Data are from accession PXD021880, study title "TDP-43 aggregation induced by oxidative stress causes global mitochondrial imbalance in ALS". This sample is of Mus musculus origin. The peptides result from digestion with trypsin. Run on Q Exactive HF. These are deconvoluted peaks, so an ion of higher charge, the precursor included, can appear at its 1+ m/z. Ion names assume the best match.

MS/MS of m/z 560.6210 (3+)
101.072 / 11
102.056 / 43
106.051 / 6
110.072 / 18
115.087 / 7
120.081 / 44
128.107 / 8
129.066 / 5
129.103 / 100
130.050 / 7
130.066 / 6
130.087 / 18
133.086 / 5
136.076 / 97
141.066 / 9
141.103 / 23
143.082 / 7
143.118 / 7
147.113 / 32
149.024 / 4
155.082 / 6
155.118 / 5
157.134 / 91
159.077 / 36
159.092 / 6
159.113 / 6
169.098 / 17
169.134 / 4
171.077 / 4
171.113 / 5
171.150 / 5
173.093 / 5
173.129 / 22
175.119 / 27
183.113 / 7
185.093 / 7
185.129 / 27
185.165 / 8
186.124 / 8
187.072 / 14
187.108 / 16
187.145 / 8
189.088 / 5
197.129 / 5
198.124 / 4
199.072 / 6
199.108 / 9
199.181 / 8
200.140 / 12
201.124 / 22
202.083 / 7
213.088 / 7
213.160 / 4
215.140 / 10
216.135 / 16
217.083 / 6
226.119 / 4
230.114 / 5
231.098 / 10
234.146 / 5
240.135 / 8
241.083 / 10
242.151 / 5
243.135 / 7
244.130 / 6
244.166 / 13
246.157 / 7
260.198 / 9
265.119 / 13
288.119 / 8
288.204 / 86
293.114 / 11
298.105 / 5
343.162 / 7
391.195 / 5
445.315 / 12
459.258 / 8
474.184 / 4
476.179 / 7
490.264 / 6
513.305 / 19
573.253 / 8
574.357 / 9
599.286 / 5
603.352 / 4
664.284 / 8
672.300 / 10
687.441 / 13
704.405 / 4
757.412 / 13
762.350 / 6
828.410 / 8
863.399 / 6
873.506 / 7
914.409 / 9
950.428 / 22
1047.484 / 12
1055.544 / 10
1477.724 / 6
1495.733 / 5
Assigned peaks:
y1	147.113
y2	260.198
y4	445.315
y5	574.357
y6	687.441
y7	873.506
y12	1495.733
b2	185.129
y1-H2O	129.103
y1-NH3	130.087
y12-H2O	1477.724
a2	157.134
E immonium	102.056
Y immonium	136.076
Rank 1: ALEESNYE[+57.0215]LEGKIK [favoured]
Observed mass: 1678.841 Da